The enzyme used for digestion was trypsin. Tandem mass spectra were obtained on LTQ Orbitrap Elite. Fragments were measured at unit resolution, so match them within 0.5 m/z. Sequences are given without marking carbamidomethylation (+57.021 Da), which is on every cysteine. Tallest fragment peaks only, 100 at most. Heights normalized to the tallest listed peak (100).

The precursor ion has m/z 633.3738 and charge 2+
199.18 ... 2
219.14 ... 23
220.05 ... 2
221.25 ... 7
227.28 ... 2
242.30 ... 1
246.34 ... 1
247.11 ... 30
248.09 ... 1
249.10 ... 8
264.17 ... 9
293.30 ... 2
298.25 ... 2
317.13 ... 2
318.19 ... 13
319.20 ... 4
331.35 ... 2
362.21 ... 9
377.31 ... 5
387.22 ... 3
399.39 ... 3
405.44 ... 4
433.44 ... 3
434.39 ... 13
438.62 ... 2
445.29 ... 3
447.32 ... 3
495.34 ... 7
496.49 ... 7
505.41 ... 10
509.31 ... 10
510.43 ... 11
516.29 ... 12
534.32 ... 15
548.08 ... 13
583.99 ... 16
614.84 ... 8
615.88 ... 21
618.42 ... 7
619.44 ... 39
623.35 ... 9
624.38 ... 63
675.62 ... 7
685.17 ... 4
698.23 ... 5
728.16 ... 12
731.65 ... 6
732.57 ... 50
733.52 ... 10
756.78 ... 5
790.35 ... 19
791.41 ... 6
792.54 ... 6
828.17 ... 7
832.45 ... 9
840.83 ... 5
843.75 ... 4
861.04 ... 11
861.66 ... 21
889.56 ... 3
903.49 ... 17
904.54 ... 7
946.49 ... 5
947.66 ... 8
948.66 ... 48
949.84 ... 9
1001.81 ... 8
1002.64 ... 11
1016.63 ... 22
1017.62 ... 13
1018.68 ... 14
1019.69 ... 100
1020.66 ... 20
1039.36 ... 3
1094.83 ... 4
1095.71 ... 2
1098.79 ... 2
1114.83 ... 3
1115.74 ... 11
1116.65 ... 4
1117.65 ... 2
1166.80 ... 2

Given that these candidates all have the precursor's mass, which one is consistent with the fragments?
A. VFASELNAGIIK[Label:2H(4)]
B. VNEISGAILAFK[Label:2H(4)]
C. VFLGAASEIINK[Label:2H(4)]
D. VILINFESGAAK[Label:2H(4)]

A.

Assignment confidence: almost certain, 99%
Explained peaks: y10+ 1019.69, precursor-H2O++ 624.38, y7+ 732.57, y9+ 948.66, y6+ 619.44, b2+ 247.11, a2+ 219.14, y8+ 861.66, y10+ isotope 1020.66, y11++ 583.99, b5+ 534.32, b3+ 318.19, y4+ 434.39, b5-H2O+ 516.29, b11+ 1115.74, y10++ 510.43, b10+ 1002.64, y7+ isotope 733.52, y5+ 505.41, y2+ 264.17, b8+ 832.45, y9+ isotope 949.84, b11+ isotope 1116.65, b4+ 405.44, b9+ 889.56, b4-H2O+ 387.22, b11-NH3+ 1098.79